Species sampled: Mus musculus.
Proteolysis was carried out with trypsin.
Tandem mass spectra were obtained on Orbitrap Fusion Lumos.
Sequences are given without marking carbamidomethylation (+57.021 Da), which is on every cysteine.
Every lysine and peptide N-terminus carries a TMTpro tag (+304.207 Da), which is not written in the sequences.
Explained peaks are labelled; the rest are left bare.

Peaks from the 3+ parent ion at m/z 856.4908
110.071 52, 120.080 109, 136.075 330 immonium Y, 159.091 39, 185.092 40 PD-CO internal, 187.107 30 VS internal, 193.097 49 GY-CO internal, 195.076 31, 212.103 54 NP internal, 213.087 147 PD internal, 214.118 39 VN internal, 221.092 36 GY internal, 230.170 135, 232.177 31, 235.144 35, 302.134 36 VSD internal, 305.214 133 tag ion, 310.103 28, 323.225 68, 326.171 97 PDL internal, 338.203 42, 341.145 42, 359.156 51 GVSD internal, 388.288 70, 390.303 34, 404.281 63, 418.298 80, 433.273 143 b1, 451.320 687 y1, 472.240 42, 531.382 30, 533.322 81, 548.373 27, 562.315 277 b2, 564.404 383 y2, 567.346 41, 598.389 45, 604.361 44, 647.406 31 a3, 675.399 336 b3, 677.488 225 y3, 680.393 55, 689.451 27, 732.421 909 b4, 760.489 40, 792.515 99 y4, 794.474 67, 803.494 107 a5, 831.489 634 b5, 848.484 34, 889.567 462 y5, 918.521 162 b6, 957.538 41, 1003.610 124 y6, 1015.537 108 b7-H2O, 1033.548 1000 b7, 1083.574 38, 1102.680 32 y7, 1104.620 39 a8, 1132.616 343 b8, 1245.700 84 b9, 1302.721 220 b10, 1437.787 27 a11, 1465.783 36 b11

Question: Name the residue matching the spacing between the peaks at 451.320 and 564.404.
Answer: The interval measures 113.084 and matches leucine or isoleucine (L/I), residue mass 113.084.

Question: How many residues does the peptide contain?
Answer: The peptide has 18 residues.

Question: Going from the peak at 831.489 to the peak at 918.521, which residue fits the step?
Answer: For a gap of 87.032, the match is serine (S), with residue mass 87.032.

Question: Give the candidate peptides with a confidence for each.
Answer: QELGVSDVLGYVNPDLLK - 99%

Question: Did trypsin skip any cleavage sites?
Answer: Zero.

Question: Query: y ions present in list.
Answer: y1, y2, y3, y4, y5, y6 and y7.

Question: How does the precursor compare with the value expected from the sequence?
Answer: A theoretical m/z of 856.4907 puts the error at +0.1 ppm.